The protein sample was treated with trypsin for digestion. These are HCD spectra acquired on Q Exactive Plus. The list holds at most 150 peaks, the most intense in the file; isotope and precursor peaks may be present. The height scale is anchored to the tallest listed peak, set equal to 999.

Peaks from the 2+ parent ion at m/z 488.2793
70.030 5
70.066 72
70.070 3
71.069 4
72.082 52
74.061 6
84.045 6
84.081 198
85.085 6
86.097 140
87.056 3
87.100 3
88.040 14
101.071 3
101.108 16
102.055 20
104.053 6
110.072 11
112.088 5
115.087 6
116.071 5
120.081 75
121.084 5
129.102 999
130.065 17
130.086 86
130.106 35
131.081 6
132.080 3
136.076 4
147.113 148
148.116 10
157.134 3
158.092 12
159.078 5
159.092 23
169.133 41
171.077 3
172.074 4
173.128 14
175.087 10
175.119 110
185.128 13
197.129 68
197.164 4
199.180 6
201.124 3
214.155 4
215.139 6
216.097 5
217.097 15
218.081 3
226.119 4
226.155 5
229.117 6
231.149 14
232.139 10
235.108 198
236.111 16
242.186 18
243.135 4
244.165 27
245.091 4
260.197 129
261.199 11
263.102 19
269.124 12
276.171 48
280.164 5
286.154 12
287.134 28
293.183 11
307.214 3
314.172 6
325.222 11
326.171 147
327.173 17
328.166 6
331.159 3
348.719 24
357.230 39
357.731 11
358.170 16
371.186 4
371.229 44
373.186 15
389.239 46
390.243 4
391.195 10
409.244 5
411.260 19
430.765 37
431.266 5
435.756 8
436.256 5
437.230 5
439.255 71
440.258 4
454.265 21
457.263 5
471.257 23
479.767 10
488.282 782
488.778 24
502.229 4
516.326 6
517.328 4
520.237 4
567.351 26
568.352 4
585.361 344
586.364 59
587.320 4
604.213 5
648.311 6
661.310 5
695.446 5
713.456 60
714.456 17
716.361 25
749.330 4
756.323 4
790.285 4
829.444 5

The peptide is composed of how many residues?
8 residues.

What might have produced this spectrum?
#1 DFKPVELK: 99%

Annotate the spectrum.
y1 at 147.113; y2 at 260.197; y3 at 389.239; y5 at 585.361; y5^2+ at 293.183; y6 at 713.456; y6^2+ at 357.230; y7^2+ at 430.765; b2 at 263.102; b3 at 391.195; b5 at 587.320; b6 at 716.361; b7 at 829.444; y1-H2O at 129.102; y1-NH3 at 130.086; y2-H2O at 242.186; y3-H2O at 371.229; y5-H2O at 567.351; y6-H2O at 695.446; y6-NH3^2+ at 348.719; b2-H2O at 245.091; b3-H2O at 373.186; a1 at 88.040; a2 at 235.108; parent-NH3^2+ at 479.767; parent^2+ at 488.282; internal PV-CO at 169.133; internal PV at 197.129; internal VE-CO at 201.124; internal EL-CO at 215.139; internal KP at 226.155; internal VE at 229.117; internal EL at 243.135; internal FK at 276.171; internal KPV at 325.222; internal PVE at 326.171; internal PVEL at 439.255; internal KPVE at 454.265; Imm-P at 70.066; Imm-V at 72.082; Imm-E-H2O at 84.045; Imm-K-NH3 at 84.081; Imm-L/I at 86.097; Imm-K at 101.108; Imm-E at 102.055; Imm-F at 120.081; Imm-P isotope at 71.069; Imm-K-NH3 isotope at 85.085; Imm-L/I isotope at 87.100; Imm-F isotope at 121.084; y1-H2O isotope at 130.106; y1 isotope at 148.116; a2 isotope at 236.111; y2 isotope at 261.199; internal PVE isotope at 327.173; y6^2+ isotope at 357.731; y3 isotope at 390.243; y7^2+ isotope at 431.266; internal PVEL isotope at 440.258; y5-H2O isotope at 568.352; y5 isotope at 586.364; y6 isotope at 714.456

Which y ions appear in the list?
y1, y2, y3, y5, y6 and y7.

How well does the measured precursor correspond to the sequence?
Calculated m/z 488.2791 implies an error of +0.4 ppm.

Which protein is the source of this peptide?
M28-family zinc peptidase (CCNA_03205, A0A0H3CE84), residues 273 to 280.

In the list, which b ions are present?
b2, b3, b5, b6 and b7.